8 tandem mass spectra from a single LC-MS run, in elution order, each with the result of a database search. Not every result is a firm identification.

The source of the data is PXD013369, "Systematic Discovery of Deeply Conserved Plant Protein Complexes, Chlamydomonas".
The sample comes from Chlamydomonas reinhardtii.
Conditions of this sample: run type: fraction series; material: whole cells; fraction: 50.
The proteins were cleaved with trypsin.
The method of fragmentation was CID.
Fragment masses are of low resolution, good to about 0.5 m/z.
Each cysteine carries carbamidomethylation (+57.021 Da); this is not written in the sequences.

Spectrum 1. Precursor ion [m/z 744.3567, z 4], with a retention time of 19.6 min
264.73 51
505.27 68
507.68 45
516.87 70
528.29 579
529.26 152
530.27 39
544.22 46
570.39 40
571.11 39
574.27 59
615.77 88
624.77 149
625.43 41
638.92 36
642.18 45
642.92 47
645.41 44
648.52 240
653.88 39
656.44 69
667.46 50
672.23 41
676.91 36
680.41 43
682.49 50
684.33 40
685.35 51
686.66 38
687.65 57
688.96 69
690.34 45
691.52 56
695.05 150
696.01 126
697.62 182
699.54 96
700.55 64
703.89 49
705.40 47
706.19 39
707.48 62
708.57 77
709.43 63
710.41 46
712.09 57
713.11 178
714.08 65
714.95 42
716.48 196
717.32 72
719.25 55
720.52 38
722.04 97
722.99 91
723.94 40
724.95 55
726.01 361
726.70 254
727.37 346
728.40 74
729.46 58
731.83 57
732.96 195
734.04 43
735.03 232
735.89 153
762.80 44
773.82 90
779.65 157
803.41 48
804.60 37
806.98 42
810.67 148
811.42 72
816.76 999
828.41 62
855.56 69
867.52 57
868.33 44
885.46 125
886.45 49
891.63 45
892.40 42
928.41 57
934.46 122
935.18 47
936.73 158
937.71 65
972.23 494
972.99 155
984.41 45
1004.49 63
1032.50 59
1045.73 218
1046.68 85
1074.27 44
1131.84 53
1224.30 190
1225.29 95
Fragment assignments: 528.29 [y4]; 656.44 [y5 +Q]; 828.41 [y7 +DG]; 885.46 [y8 +G]; 1032.50 [y9 +F]; 803.41 [b7]; 726.70 [b12 2+]; 936.73 [b15 2+ +QQY]; 972.23 [b16 2+ +A]; 648.52 [b16 3+]; 1045.73 [b17 2+ +F]; 716.48 [b18 3+ +G]; 773.82 [b20 3+ +DG]; 1224.30 [b21 2+ +Q]; 816.76 [b21 3+]; 934.46 [b24 3+ +PQQ]; 697.62 [b17 3+ or y12 2+]; 886.45 [y8 13C]
Proposed peptide: PLHAQQQQQQHQQQYAFGDGQPQQR - high
Precursor mass error: -0.1 ppm; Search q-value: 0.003

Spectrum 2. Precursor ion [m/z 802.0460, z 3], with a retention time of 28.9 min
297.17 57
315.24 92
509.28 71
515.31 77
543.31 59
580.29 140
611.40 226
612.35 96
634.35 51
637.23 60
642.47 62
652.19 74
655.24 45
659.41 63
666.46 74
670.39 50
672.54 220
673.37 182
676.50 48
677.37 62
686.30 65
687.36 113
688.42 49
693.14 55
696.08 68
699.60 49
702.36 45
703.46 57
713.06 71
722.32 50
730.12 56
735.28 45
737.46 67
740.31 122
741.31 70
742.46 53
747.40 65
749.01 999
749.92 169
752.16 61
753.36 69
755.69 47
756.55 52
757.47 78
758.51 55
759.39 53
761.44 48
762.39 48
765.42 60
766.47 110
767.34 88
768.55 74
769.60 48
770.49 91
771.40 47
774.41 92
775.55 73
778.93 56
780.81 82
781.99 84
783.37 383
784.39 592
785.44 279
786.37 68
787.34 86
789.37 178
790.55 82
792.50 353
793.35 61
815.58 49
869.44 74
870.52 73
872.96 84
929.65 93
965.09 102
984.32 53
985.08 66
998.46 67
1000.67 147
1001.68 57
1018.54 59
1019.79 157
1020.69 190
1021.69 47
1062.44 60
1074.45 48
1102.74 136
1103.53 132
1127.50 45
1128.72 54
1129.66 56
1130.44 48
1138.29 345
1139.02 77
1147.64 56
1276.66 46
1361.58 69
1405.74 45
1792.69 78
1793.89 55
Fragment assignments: 315.24 [y3 +PAK]; 611.40 [y6 +PAK]; 740.31 [y7 +E]; 869.44 [y8 +E]; 998.46 [y9 +E]; 1127.50 [y10 +E]; 815.58 [y14 2+]; 872.96 [y15 2+ +D]; 929.65 [y16 2+ +L]; 965.09 [y17 2+ +A]; 1000.67 [y18 2+ +A]; 1102.74 [y20 2+ +GF]; 1138.29 [y21 2+ +A]; 659.41 [b7]; 774.41 [b8 +D]; 1018.54 [b10 +ED]; 1147.64 [b11 +E]; 1276.66 [b12 +E]; 1405.74 [b13 +E]; 703.46 [b13 2+]; 1792.69 [b16 +EEE]; 757.47 [b8-NH3]; 612.35 [y6 13C]; 741.31 [y7 13C]; 1793.89 [b16 13C]
Proposed peptide: KAGFAALDEDEEEEEEPAKPAK selected as M+1 - high
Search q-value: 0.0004

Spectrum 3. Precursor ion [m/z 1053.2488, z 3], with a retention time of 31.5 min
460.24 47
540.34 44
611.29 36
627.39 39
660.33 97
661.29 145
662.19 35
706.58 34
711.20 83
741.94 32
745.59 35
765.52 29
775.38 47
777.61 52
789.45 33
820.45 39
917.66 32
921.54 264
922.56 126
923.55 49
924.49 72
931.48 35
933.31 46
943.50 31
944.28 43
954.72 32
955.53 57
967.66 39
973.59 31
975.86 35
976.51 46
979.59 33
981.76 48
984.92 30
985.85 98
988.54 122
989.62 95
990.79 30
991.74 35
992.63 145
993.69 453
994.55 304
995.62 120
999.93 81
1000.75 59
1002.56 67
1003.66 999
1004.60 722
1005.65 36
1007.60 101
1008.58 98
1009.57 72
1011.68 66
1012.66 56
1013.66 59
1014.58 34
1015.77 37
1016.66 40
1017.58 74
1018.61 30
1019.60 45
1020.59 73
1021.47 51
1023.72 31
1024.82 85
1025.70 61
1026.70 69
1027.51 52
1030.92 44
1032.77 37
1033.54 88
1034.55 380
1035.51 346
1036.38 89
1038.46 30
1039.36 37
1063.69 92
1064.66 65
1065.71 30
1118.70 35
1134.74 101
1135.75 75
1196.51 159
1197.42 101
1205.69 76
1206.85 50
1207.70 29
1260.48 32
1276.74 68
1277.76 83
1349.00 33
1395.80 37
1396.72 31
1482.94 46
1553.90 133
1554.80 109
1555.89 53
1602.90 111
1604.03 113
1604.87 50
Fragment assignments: 540.34 [y5]; 921.54 [y10]; 992.63 [y11 +A]; 1063.69 [y12 +A]; 1134.74 [y13 +A]; 1205.69 [y14 +A]; 1276.74 [y15 +A]; 1602.90 [y19]; 979.59 [y24 2+]; 1196.51 [y29 2+]; 999.93 [y36 3+]; 765.52 [b9]; 1482.94 [b18]; 1553.90 [b19 +A]; 777.61 [b19 2+]; 1011.68 [b25 2+]; 922.56 [y10 13C]; 1064.66 [y12 13C]; 1135.75 [y13 13C]; 1206.85 [y14 13C]; 1554.80 [b19 13C]; 1604.03 [y19 13C]
Proposed peptide: SAPAPAAAKPAPAPAAAAAPASAAAAAAPAAAAPKPAK selected as M+2 - fairly high
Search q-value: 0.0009

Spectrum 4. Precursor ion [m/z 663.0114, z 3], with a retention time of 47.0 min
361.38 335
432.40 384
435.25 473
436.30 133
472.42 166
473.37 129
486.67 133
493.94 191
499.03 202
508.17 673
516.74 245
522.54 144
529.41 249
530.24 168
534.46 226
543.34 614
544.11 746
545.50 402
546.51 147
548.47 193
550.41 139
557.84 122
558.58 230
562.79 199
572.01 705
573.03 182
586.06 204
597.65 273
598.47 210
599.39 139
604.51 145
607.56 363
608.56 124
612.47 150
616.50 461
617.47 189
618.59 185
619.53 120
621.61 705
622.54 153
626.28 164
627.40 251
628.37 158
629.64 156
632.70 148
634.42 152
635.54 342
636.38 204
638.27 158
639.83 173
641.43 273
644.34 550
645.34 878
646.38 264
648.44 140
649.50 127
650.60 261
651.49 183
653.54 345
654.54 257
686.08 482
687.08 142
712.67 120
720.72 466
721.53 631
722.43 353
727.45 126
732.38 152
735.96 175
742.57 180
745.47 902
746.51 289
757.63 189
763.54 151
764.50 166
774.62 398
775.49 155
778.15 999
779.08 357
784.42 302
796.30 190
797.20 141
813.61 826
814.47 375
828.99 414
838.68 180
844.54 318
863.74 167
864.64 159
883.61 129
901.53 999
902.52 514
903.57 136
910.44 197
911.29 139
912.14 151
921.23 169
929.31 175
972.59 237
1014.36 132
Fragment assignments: 361.38 [y3 +TLK]; 432.40 [y4 +A]; 545.50 [y5 +I]; 616.50 [y6 +A]; 745.47 [y7 +E]; 844.54 [y8 +V]; 901.53 [y9 +G]; 972.59 [y10 +A]; 522.54 [y11 2+ +A]; 508.17 [b10 2+]; 543.34 [b11 2+ +A]; 572.01 [b12 2+ +G]; 621.61 [b13 2+ +V]; 686.08 [b14 2+ +E]; 721.53 [b15 2+ +A]; 778.15 [b16 2+ +I]; 813.61 [b17 2+ +A]; 546.51 [y5 13C]; 617.47 [y6 13C]; 746.51 [y7 13C]; 902.52 [y9 13C]
Proposed peptide: SM(+15.99)IGHCLGAAAGVEAIATLK selected as M+1 - high
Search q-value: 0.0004

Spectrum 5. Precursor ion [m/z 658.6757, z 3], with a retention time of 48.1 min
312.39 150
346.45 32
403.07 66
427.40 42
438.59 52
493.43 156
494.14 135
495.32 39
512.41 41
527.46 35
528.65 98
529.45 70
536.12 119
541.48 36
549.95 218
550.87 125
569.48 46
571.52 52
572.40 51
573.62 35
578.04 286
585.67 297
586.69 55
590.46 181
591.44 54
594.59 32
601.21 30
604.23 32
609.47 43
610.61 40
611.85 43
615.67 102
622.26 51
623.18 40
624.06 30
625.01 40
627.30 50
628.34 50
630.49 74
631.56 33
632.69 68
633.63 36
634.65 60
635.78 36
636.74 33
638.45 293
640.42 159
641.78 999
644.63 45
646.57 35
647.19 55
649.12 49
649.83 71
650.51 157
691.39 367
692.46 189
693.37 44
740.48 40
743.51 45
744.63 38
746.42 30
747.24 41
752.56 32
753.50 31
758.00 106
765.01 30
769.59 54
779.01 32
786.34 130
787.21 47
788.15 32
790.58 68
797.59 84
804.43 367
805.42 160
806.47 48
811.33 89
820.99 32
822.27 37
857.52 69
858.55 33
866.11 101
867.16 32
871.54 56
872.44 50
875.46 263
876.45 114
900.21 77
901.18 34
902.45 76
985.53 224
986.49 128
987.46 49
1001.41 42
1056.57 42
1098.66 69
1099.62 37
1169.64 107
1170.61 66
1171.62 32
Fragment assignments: 691.39 [y5]; 804.43 [y6 +L]; 875.46 [y7 +A]; 866.11 [y14 2+]; 578.04 [y14 3+]; 512.41 [b4]; 609.47 [b5 +P]; 740.48 [b6 +M]; 871.54 [b7 +M]; 985.53 [b8 +N]; 493.43 [b8 2+]; 1098.66 [b9 +I]; 549.95 [b9 2+]; 1169.64 [b10 +A]; 585.67 [b10 2+]; 641.78 [b11 2+ +L]; 786.34 [y6-H2O]; 787.21 [y6-H2O 13C]; 805.42 [y6 13C]; 876.45 [y7 13C]; 986.49 [b8 13C]; 1099.62 [b9 13C]; 1170.61 [b10 13C]
Proposed peptide: IEIRPMMNIALTYDHR selected as M+1 - high
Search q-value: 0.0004

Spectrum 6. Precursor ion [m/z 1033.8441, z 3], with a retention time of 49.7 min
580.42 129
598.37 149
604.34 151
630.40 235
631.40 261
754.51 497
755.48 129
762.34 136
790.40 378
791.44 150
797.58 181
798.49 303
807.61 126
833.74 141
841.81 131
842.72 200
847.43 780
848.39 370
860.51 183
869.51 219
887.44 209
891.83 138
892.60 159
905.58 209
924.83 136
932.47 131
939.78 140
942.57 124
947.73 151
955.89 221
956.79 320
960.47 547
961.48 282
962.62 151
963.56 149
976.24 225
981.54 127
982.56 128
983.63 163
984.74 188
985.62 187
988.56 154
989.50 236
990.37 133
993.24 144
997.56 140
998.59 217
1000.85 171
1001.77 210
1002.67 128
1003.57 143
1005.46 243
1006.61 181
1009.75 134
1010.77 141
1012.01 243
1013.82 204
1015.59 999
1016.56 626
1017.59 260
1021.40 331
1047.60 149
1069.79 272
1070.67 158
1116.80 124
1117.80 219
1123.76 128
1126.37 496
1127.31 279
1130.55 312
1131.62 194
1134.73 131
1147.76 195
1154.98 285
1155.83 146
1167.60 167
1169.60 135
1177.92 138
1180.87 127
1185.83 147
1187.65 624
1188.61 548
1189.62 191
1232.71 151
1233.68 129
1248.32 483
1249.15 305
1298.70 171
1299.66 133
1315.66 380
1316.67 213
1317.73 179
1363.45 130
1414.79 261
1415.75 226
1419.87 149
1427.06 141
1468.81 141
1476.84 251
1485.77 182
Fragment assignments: 604.34 [y6]; 790.40 [y8 +GE]; 847.43 [y9 +G]; 960.47 [y10 +L]; 1130.55 [y12 +GI]; 1187.65 [y13 +G]; 1315.66 [y14 +Q]; 1414.79 [y15 +V]; 1485.77 [y16 +A]; 807.61 [y18 2+ +GA]; 1009.75 [y22 2+]; 842.72 [b17 2+]; 984.74 [b20 2+ +VQG]; 1069.79 [b22 2+ +GI]; 1126.37 [b23 2+ +L]; 1169.60 [y13-H2O]; 1298.70 [y14-NH3]; 791.44 [y8 13C]; 848.39 [y9 13C]; 961.48 [y10 13C]; 1188.61 [y13 13C]; 1299.66 [y14-NH3 13C]; 1316.67 [y14 13C]; 1415.75 [y15 13C]
Proposed peptide: EPNKGVNPDEAVAYGAAVQGGILGGEGGDEVK selected as M+2 - medium; EPNKGVN(+0.98)PDEAVAYGAAVQGGILGGEGGDEVK selected as M+1 - very low; EPN(+0.98)KGVNPDEAVAYGAAVQGGILGGEGGDEVK selected as M+1 - very low
Either deamidation, or the instrument picked a heavier isotope.

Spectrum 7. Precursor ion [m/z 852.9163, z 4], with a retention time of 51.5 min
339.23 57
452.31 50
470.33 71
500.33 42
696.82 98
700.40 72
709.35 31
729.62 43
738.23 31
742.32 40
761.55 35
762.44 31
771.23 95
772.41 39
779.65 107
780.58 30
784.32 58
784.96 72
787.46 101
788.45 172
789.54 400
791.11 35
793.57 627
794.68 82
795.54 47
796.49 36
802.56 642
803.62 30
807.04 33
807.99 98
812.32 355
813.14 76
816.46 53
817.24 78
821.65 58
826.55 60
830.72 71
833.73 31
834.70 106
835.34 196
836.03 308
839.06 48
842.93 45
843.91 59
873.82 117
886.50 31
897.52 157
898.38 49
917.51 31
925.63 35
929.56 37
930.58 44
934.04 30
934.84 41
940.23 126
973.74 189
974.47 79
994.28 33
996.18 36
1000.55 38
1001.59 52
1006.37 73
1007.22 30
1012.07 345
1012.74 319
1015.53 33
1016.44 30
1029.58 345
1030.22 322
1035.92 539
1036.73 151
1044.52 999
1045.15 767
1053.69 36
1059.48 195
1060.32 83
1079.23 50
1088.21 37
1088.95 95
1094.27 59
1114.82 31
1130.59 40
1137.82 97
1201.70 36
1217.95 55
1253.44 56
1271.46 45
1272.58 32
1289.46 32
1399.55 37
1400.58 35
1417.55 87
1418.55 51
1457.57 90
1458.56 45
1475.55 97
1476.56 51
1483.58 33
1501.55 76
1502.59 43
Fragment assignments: 994.28 [y17 2+]; 1217.95 [y21 2+]; 812.32 [y21 3+]; 1253.44 [y22 2+ +A]; 836.03 [y22 3+]; 873.82 [y23 3+ +I]; 897.52 [y24 3+ +A]; 940.23 [y25 3+ +Q]; 1012.07 [y27 3+ +DT]; 1035.92 [y28 3+ +A]; 1059.48 [y29 3+ +A]; 789.54 [b9]; 779.65 [b16 2+ or y7-NH3]; 973.74 [b11 or y26 3+]
Proposed peptide: SGSAADTQAIAGYVQHFIAQHQAEEGEHINVK selected as M+2 - fairly high
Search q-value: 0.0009

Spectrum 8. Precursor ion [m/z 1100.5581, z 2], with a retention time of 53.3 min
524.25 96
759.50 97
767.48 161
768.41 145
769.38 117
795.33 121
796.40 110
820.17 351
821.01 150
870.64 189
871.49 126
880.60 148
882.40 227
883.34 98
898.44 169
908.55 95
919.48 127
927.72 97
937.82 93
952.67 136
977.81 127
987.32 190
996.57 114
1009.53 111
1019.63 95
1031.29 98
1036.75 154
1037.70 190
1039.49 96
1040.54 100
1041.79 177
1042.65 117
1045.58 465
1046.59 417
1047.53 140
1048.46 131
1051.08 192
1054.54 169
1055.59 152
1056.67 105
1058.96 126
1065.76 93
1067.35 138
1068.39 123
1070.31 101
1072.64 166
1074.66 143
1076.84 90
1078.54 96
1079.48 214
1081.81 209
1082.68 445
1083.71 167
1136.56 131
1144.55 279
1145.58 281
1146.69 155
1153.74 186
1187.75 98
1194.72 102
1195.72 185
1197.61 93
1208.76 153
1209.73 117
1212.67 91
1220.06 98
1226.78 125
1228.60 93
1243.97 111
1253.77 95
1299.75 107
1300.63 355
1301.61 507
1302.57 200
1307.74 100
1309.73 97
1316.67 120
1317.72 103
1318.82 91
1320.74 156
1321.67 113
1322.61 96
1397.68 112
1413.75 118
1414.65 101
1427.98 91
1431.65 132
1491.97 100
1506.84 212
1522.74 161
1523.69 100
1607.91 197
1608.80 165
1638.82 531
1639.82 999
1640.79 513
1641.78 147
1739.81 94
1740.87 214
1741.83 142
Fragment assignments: 795.33 [y7]; 882.40 [y8 +S]; 1045.58 [y9 +Y]; 1144.55 [y10 +V]; 1300.63 [y12 +GV]; 1413.75 [y13 +I]; 1638.82 [y15 +PQ]; 820.17 [y15 2+]; 1739.81 [y16 +T]; 898.44 [b8]; 1054.54 [b10 +GV]; 1153.74 [b11 +V]; 1316.67 [b12 +Y]; 1607.91 [b15 +SGM(+15.99)]; 767.48 [b7-H2O]; 880.60 [b8-H2O]; 1299.75 [b12-NH3]; 870.64 [y16 2+ or a8]; 883.34 [y8 13C]; 1317.72 [b12 13C]; 1414.65 [y13 13C]; 1608.80 [b15 13C]
Proposed peptide: IMTITPQIGVVYSGM(+15.99)GPDFR selected as M+2 - high
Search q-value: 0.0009